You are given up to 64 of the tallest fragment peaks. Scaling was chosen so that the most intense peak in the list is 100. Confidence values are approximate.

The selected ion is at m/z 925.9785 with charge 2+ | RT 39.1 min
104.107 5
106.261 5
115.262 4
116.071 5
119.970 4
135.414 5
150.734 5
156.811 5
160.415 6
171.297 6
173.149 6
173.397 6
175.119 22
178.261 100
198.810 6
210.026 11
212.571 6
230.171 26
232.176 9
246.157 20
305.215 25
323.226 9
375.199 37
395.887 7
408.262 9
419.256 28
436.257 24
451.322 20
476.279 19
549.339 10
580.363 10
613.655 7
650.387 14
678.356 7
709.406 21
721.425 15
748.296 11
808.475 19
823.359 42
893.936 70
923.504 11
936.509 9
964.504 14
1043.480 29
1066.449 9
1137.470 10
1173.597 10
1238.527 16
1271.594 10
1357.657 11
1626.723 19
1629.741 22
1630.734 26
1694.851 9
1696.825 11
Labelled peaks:
| m/z | ion |
|---|---|
| 451.32 | y1 +K[TMTpro] |
| 580.36 | y2 +E |
| 709.41 | y3 +E |
| 808.48 | y4 +V |
| 923.50 | y5 +D |
| 1173.60 | y7 +SY |
| 419.26 | b1 +[TMTpro]-N |
| 476.28 | b2 +G |
| 678.36 | b3 +W[Oxidation] |
| 1043.48 | b6 +SYD |
| 1271.59 | b8 +VE |
| 1357.66 | y8-H2O |
| 305.22 | tag ion |
Likeliest peptide: [TMTpro]-NGW[Oxidation]SYDVEEK[TMTpro] (confidence 90%)
PTMs: a TMTpro tag on the N-terminus, oxidation on W3 and a TMTpro tag on K10
Molecular formula: C70[13C]14H125N15[15N]4O27
Calculated mass: 1849.9343 Da
Explained intensity: 25%
Bond coverage: 8 of 9
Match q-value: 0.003
Precursor neutral mass: 1849.942 Da

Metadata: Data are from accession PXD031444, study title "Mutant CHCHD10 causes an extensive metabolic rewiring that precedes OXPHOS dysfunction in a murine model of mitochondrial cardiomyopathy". The sample material stems from Mus musculus. Experimental condition: material: heart. The digest was prepared with trypsin. Fragmentation was carried out by HCD, with Orbitrap Fusion Lumos as the instrument.